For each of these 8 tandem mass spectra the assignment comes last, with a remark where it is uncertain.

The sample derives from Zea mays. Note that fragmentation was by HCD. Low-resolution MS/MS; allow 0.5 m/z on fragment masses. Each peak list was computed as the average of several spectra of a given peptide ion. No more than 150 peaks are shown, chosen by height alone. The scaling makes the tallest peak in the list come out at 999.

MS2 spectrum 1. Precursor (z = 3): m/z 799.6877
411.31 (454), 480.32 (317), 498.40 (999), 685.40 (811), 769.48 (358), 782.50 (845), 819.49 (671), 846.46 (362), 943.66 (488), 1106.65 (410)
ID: NLLEHPDWTM(ox)TQAC(cam)ADSYTK
Probability: 55%
Could also be: another sequence or form, probability 45%
Peaks accounted for:
411.31	y3
498.40	y4
819.49	b7
1106.65	b9

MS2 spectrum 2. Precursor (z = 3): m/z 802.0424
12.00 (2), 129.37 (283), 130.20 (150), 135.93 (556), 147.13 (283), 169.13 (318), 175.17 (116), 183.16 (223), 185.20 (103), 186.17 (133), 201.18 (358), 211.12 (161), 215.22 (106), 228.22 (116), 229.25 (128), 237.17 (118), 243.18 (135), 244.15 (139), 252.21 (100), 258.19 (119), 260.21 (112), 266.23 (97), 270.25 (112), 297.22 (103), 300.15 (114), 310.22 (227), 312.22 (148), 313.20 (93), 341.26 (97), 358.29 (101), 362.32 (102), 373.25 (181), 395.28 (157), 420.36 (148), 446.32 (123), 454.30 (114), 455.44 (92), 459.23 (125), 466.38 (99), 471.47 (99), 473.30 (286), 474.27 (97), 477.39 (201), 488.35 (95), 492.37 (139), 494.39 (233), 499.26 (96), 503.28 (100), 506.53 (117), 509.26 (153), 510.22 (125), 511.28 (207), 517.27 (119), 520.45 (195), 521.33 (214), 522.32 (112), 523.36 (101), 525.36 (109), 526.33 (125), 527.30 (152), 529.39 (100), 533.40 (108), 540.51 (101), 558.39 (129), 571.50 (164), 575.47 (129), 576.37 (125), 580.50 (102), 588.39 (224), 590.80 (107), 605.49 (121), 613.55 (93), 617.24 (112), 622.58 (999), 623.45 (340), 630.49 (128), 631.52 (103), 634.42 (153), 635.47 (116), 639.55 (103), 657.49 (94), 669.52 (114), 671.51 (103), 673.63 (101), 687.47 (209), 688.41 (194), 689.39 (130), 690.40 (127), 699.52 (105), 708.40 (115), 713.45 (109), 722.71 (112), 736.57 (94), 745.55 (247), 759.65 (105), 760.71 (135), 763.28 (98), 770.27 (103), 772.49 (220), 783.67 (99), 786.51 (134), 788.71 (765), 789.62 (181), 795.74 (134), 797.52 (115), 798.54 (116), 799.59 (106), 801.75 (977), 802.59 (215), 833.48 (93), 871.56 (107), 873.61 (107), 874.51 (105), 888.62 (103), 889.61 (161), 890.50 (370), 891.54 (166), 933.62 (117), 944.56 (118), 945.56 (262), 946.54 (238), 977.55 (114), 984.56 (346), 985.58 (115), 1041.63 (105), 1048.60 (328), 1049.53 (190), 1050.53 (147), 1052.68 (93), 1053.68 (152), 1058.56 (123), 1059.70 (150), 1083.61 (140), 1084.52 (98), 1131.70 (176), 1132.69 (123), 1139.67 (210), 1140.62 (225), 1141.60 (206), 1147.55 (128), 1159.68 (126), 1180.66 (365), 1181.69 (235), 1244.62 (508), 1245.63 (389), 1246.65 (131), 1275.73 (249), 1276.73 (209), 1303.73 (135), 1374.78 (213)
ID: LNEHQ(deam)PNGPATPVDM(ox)VVDYYK
Probability: 60%
Could also be: LNEHQPN(deam)GPATPVDM(ox)VVDYYK, probability 35%; LN(deam)EHQPNGPATPVDM(ox)VVDYYK, probability 5%
Same sequence; the site is what is uncertain.
Protein's organism: Zea mays
Peaks accounted for under the best match:
147.13	y1
310.22	y2
473.30	y3
588.39	y4
687.47	y5
786.51	y6
933.62	y7
1048.60	y8
1147.55	y9
1244.62	y10
622.58	y10^2
673.63	y11^2
228.22	b2
494.39	b4
446.32	b8^2
736.57	b14^2
474.27	y3 13C
1049.53	y8 13C
1245.63	y10 13C

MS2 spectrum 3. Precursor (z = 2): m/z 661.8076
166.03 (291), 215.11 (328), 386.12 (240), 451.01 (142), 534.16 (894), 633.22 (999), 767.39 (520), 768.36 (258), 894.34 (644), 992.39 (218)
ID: QLC(cam)IITC(cam)GDDK
Probability: 60%
Could also be: another sequence or form, probability 40%
Peaks accounted for: no ion series assigned

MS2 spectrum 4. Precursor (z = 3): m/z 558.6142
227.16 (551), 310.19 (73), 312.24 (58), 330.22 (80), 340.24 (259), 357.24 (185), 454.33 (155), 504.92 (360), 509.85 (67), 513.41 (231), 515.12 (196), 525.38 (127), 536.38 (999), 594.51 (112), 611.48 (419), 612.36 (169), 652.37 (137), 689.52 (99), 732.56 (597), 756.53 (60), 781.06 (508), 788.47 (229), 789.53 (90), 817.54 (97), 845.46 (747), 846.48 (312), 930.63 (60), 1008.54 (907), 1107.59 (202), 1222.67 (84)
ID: LPELNVYGHDYPTR
Probability: 99%
Modifications: none | Calculated mass: 1672.8209 Da | Bond coverage: 9 of 13 | Stretches of unproven order: H9-D10, Y11-R14
Peaks accounted for:
536.38	y4
788.47	y6
845.46	y7
1008.54	y8
504.92	y8^2
1107.59	y9
611.48	y10^2
732.56	y12^2
781.06	y13^2
340.24	b3
227.16	b4^2
312.24	a3
789.53	y6 13C
846.48	y7 13C

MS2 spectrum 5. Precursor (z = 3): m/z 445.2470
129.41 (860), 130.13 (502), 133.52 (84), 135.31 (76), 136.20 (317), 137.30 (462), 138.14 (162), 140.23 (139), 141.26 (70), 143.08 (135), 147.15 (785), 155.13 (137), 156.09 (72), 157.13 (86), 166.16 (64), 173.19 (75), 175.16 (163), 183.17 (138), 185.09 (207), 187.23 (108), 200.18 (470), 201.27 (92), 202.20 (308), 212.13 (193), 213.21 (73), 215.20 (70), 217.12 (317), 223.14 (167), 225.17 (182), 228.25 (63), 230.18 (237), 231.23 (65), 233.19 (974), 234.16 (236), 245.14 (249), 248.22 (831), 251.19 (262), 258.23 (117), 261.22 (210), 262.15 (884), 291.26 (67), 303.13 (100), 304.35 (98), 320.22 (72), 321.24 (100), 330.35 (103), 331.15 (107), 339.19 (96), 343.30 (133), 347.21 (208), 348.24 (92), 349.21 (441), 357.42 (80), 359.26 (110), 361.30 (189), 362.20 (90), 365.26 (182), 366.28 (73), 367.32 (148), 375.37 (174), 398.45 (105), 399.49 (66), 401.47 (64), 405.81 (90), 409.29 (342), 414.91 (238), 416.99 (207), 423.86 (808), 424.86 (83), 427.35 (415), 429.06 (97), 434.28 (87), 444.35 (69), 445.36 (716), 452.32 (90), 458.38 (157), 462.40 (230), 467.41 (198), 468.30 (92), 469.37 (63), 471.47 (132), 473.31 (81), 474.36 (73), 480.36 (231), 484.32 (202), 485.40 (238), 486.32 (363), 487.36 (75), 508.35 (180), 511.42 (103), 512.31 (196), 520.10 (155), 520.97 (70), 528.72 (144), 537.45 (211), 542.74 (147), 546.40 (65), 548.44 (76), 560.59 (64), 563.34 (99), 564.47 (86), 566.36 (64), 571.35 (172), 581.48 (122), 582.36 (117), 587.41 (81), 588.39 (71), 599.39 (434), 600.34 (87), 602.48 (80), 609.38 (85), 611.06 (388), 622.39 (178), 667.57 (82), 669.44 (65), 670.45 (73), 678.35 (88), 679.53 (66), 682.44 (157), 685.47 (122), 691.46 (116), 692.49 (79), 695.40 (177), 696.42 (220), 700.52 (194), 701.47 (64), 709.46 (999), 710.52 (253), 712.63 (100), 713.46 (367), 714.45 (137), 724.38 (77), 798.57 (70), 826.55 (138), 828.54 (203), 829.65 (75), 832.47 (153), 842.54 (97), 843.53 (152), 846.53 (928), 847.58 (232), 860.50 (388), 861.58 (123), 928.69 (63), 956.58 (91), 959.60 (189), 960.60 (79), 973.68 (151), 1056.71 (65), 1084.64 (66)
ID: LFNLHSNFLTK
Probability: 99%
Modifications: none | Calculated mass: 1332.7190 Da | Bond coverage: 10 of 10 | Stretches of unproven order: none
Peaks accounted for:
147.15	y1
248.22	y2
361.30	y3
508.35	y4
622.39	y5
709.46	y6
846.53	y7
423.86	y7^2
959.60	y8
480.36	y8^2
537.45	y9^2
611.06	y10^2
261.22	b2
375.37	b3
826.55	b7
973.68	b8
233.19	a2
710.52	y6 13C
847.58	y7 13C
960.60	y8 13C

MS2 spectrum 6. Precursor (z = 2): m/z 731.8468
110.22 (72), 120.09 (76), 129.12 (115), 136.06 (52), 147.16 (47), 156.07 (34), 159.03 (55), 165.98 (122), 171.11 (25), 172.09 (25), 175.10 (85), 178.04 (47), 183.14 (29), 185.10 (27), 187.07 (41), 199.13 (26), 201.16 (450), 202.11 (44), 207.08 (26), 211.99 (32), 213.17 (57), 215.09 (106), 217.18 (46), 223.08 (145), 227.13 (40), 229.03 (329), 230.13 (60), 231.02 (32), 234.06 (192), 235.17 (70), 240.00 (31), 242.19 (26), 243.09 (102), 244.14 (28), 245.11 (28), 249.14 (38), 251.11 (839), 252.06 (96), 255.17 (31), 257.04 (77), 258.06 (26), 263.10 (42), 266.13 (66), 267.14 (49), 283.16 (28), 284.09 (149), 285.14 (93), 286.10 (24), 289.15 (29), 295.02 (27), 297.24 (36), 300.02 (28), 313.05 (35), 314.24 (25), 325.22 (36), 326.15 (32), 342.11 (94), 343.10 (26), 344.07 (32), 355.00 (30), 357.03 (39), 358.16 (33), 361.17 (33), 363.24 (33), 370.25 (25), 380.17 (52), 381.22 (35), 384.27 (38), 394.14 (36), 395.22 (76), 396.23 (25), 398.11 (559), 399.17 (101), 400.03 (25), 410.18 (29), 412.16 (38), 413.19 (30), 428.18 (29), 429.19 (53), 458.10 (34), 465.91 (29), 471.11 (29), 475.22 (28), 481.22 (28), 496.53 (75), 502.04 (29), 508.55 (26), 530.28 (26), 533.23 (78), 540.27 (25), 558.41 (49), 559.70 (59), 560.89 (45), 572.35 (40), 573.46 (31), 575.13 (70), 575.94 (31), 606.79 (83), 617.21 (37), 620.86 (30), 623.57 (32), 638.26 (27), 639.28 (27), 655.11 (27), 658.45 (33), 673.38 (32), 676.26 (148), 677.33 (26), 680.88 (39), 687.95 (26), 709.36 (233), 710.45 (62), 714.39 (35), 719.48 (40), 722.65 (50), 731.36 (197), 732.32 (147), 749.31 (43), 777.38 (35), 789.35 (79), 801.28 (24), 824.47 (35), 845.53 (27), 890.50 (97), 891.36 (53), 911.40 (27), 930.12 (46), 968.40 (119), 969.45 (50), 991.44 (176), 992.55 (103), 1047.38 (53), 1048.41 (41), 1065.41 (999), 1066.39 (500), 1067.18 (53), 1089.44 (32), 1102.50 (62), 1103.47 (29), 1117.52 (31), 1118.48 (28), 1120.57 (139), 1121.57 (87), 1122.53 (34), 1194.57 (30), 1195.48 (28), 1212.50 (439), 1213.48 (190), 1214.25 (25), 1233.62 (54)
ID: LHFPGSDAYWNR
Probability: 95%
Modifications: none | Calculated mass: 1461.6789 Da | Bond coverage: 10 of 11 | Stretches of unproven order: L1-H2
Peaks accounted for:
175.10	y1
289.15	y2
475.22	y3
638.26	y4
709.36	y5
911.40	y7
968.40	y8
1065.41	y9
1212.50	y10
606.79	y10^2
251.11	b2
398.11	b3
639.28	b6
1047.38	y9-H2O
234.06	b2-NH3
380.17	b3-H2O
223.08	a2
370.25	a3
120.09	Imm-F
136.06	Imm-Y
159.03	Imm-W
399.17	b3 13C
710.45	y5 13C
969.45	y8 13C
1066.39	y9 13C
1213.48	y10 13C

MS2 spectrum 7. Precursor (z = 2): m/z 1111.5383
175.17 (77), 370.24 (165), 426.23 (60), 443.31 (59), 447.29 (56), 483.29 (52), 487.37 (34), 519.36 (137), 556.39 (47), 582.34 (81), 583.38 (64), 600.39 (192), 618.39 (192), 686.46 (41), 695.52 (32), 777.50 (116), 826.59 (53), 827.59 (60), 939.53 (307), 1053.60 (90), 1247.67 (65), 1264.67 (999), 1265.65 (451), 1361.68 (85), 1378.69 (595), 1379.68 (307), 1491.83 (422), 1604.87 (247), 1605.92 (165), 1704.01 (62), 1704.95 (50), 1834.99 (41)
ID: NTTAMVIINPNNPC(cam)GSVYTR
Probability: 90%
Modifications: carbamidomethylation on C14 | Calculated mass: 2221.0620 Da | Bond coverage: 9 of 19 | Stretches of unproven order: N1-A4, P10-N11, P13-T19
Peaks accounted for:
175.17	y1
939.53	y8
1053.60	y9
1264.67	y11
1378.69	y12
1491.83	y13
1604.87	y14
1704.01	y15
1834.99	y16
519.36	b5
618.39	b6
1247.67	y11-NH3
1361.68	y12-NH3
370.24	b4-H2O
600.39	b6-H2O
826.59	b8-H2O
827.59	b8-NH3
1265.65	y11 13C
1379.68	y12 13C
1605.92	y14 13C
1704.95	y15 13C

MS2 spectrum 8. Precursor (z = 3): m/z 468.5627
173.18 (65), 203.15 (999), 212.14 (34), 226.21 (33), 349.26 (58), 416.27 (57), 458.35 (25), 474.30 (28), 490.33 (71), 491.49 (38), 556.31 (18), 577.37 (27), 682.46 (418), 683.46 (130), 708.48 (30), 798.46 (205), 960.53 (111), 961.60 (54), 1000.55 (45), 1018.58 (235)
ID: MVGVGYDLEHQR
Probability: 60%
Could also be: another sequence or form, probability 40%
Peaks accounted for:
682.46	y5
960.53	y7
1000.55	y8-NH3
203.15	a2
416.27	a5
683.46	y5 13C
961.60	y7 13C